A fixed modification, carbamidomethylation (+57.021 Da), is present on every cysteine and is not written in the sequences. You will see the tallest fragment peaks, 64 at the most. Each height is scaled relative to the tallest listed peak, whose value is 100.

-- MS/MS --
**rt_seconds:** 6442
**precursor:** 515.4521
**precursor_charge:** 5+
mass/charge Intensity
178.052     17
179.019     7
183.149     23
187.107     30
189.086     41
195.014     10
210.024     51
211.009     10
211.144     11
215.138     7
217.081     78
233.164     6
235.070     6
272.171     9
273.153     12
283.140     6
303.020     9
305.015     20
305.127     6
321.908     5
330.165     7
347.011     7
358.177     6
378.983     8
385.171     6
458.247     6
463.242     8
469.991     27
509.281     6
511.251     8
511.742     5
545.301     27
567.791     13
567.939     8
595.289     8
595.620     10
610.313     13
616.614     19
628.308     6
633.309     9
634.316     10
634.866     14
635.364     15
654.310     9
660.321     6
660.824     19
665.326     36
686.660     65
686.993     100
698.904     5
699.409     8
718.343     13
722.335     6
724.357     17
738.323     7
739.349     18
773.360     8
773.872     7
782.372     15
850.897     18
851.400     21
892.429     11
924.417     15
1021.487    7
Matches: {"SVSELPIM(+15.99)HQDWLN(-17.03)GKEFKCR": 0.70}
Assigned peaks:
187.11: b2
283.14: int N(-17.03)GK
330.17: int SEL
358.18: int PIM(+15.99)
385.17: b4-H2O
463.24: y3
511.25: y8²⁺
567.79: y9²⁺
610.31: y4
616.61: y14³⁺
654.31: y15³⁺
660.82: y10²⁺
686.66: y16³⁺
686.99: y16³⁺ isotope
718.34: y11²⁺
722.34: y5-NH3
724.36: y17³⁺
738.32: int PIM(+15.99)HQD
739.35: y5
773.36: y12-H2O²⁺
782.37: y12²⁺
850.90: y13²⁺
851.40: y13²⁺ isotope
924.42: y14²⁺
1021.49: y8

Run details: The study's record names Homo sapiens and Mus musculus. Protease: trypsin. The measurements were made on Q Exactive.